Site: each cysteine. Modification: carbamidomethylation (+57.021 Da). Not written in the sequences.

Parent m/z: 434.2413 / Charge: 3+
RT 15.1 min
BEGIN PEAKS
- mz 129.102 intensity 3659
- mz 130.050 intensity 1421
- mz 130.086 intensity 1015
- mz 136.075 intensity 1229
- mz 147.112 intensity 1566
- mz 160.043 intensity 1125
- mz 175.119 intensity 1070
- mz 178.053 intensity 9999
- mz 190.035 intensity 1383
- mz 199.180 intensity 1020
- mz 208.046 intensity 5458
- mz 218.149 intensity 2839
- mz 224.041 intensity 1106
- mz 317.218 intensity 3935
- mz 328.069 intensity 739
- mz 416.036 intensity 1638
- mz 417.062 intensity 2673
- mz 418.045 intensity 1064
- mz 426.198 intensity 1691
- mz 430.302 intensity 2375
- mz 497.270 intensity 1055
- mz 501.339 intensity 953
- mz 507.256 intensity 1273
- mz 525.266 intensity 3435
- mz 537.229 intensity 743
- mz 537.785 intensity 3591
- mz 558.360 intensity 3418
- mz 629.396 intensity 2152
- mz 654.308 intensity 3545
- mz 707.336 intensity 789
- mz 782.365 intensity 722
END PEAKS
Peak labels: [(147.112, "y1+"), (218.149, "y2+"), (317.218, "y3+"), (430.302, "y4+"), (501.339, "y5+"), (558.360, "y6+"), (629.396, "y7+"), (129.102, "y1-H2O+"), (130.086, "y1-NH3+"), (426.198, "b4-H2O+"), (525.266, "b5-H2O+"), (654.308, "b6-H2O+"), (782.365, "b8-H2O+")]
Candidate: EGEKVEAGAIVAK
Assignment confidence: confident, 99%
Monoisotopic mass: 1299.7034 Da; Explained intensity: 46%; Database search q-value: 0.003; Observed mass: 1299.702 Da

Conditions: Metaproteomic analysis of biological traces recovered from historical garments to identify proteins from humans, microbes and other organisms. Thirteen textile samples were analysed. Recorded for this sample: material: biological traces on historical clothing; extract: SDS-PAGE single band, trypsin digest. Proteins were proteolysed with trypsin. The mass spectrometer was Orbitrap Astral.